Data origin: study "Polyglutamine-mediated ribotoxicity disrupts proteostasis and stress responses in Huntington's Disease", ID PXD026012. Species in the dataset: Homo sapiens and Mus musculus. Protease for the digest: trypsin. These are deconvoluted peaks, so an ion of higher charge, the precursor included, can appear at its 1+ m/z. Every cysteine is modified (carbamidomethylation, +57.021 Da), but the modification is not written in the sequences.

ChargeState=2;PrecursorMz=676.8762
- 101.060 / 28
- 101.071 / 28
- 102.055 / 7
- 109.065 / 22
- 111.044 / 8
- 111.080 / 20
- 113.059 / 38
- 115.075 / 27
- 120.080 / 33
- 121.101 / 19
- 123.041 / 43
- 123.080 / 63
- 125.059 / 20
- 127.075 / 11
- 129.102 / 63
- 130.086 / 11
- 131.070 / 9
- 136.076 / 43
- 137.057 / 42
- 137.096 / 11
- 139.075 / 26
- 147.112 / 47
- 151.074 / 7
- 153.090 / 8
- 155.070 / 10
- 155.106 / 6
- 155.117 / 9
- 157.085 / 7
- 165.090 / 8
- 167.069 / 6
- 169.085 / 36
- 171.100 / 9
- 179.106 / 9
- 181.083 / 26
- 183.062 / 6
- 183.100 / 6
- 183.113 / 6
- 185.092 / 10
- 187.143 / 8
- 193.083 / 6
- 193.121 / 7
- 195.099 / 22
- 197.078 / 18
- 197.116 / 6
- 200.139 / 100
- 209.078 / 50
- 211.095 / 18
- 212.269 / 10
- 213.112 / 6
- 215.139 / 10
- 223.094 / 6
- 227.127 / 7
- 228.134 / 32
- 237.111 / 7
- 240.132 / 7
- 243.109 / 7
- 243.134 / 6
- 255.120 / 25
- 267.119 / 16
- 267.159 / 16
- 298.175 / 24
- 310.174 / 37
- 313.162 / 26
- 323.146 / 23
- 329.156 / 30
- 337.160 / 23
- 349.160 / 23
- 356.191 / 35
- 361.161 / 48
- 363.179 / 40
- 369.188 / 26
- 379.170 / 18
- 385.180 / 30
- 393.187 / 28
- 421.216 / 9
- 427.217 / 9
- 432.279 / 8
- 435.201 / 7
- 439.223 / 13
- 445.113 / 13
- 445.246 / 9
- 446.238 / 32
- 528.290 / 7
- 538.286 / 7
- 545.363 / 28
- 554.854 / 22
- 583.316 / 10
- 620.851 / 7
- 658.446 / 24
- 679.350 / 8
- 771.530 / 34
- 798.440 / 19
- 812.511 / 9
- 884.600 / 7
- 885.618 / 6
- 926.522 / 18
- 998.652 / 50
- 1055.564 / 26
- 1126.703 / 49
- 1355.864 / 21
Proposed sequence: [Acetyl]-AALEKFLVEYK
Match confidence: 0.99
Share of listed intensity explained: 18%
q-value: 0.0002
From protein: Histone acetyltransferase type B catalytic subunit (Hat1, Q8BY71)
Residues: 2-12
Neutral mass: 1351.738 Da
What each peak is:
- 102.055: imm E
- 120.080: imm F
- 129.102: y(1)-H2O
- 130.086: y(1)-NH3
- 136.076: imm Y
- 147.112: y(1)
- 185.092: b(2)
- 298.175: b(3)
- 310.174: y(2)
- 427.217: b(4)
- 528.290: y(8)^2
- 538.286: y(4)
- 798.440: y(6)
- 926.522: y(7)
- 1055.564: y(8)